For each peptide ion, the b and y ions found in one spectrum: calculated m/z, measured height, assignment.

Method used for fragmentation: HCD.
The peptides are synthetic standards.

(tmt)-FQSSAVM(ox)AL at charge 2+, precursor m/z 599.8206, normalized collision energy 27
849.467:100 [b6]
750.398:80 [b5]
203.139:37 [y2]
350.174:33 [y3]
996.502:29 [b7]
679.361:14 [b4]
132.102:8 [y1]
449.243:5 [y4]
505.297:5 [b2]
592.329:5 [b3]
1067.539:5 [b8]
377.239:1 [b1]

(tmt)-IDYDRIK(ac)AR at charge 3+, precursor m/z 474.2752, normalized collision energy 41
458.281:100 [b2]
175.119:61 [y1]
482.272:59 [y7(2+)]
529.346:53 [y4]
416.262:50 [y3]
343.227:44 [y5(2+)]
736.371:28 [b4]
246.156:20 [y2]
446.740:15 [b5(2+)]
621.345:13 [b3]
588.335:12 [b7(2+)]
539.786:9 [y8(2+)]
503.282:6 [b6(2+)]

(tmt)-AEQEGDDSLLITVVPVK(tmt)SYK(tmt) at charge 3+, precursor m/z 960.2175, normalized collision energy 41
1061.458:100 [b8]
1179.750:85 [y6]
590.379:76 [y6(2+)]
1174.542:74 [b9]
974.426:68 [b7]
558.308:57 [b3]
687.351:57 [b4]
430.250:52 [b2]
859.399:43 [b6]
376.276:41 [y1]
626.371:38 [y3]
1287.627:34 [b10]
301.207:30 [b1]
983.629:25 [y4]
539.339:24 [y2]
744.373:20 [b5]
639.913:18 [y7(2+)]
1278.819:15 [y7]
492.318:14 [y4(2+)]
1082.697:5 [y5]
1400.711:5 [b11]
1377.887:4 [y8]
1478.935:4 [y9]
739.971:3 [y9(2+)]
1501.758:3 [b12]